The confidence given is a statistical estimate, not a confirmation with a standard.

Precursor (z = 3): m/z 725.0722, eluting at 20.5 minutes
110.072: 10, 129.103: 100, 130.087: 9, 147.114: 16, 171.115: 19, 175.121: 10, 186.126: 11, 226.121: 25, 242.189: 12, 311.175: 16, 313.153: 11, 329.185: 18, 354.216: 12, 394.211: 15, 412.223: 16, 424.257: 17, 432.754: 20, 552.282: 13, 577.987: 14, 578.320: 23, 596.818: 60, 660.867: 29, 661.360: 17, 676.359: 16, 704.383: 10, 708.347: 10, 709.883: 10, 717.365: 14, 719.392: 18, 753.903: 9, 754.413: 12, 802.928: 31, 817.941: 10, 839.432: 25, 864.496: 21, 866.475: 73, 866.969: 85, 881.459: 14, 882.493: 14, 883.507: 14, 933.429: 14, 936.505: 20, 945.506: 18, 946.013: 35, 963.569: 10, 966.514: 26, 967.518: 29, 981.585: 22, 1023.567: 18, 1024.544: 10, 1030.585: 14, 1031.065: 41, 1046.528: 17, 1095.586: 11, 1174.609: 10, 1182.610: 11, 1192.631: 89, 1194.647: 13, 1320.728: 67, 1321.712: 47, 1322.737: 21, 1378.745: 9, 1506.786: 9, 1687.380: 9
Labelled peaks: 147.114 = y1+ +K | 676.359 = y6+ | 839.432 = y7+ +Y | 967.518 = y8+ +K | 1024.544 = y9+ +G | 1095.586 = y10+ +A | 1192.631 = y11+ +P | 596.818 = y11++ | 1378.745 = y13+ +SV | 1506.786 = y14+ +Q | 753.903 = y14++ | 881.459 = y17++ +GTP | 966.514 = y19++ +GI | 242.189 = b2+ +KI | 981.585 = b10+ | 129.103 = y1-H2O+ | 130.087 = y1-NH3+ | 1174.609 = y11-H2O+ | 864.496 = b9-H2O+ | 432.754 = b9-H2O++ | 963.569 = b10-H2O+ | 719.392 = precursor-NH3+++ | 226.121 = PAG internal | 313.153 = PQS internal | 329.185 = GIGT internal | 354.216 = PAGK internal | 412.223 = PQSV internal
Peptide call: KIGIGTPQSVPAGKYAEESLK
Match confidence: high, 99%
Monoisotopic mass: 2172.1790 Da | Error: +7.2 ppm | Bond coverage: 11 of 20 | Species: Acididesulfobacillus acetoxydans | Order not fixed by the main ion series: K1-I2, G3-I4, G5-P7, S9-V10, A16-L20

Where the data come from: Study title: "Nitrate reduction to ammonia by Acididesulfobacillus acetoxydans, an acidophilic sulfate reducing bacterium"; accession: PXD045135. This one is from Acididesulfobacillus acetoxydans. The sample: strain: DSM 29876; material: cells; medium: anoxic basal medium with glycerol and yeast extract; time: mid-exponential phase; treatment: sulfate as electron acceptor (20 mM sulfate). Digestion: trypsin. Note that the data were acquired on Orbitrap Exploris 480 with HCD fragmentation.